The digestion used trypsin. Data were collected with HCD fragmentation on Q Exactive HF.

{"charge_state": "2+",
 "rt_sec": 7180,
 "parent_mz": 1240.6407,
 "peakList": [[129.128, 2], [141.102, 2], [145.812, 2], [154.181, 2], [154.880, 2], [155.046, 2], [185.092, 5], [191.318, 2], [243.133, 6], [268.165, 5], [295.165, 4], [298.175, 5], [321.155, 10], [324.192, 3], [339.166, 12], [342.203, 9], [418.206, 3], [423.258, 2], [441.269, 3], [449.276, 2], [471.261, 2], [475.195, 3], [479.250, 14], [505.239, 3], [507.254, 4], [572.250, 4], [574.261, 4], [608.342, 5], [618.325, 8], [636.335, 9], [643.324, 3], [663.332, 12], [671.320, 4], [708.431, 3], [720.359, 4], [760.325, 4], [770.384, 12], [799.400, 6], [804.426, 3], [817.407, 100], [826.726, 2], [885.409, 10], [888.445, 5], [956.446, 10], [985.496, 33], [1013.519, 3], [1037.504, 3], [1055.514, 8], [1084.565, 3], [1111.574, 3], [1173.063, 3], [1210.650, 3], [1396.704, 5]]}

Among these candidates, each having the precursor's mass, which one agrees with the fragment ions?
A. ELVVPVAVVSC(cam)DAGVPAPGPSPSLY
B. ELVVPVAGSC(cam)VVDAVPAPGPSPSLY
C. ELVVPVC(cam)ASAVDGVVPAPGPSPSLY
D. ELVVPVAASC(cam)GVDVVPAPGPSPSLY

Answer: B (ELVVPVAGSC(cam)VVDAVPAPGPSPSLY). Looking at matched b and y ions, we get 13 for A, 15 for B, 12 for C and 13 for D.

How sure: confident
Peak annotations: y8 at 817.407, y10 at 985.496, y4 at 479.250, y6 at 663.332, PGPS internal at 339.166, b3 at 342.203, y8-H2O at 799.400, b2 at 243.133, PVA internal at 268.165, y9 at 888.445, PSL internal at 298.175, b14 at 1396.704, PS internal at 185.092, y7 at 720.359, y2 at 295.165, PAPGPS internal at 507.254, PVAGSC(cam) internal at 572.250, b12 at 1210.650, b4 at 441.269, b11 at 1111.574, b3-H2O at 324.192, y11 at 1084.565, b7 at 708.431, b4-H2O at 423.258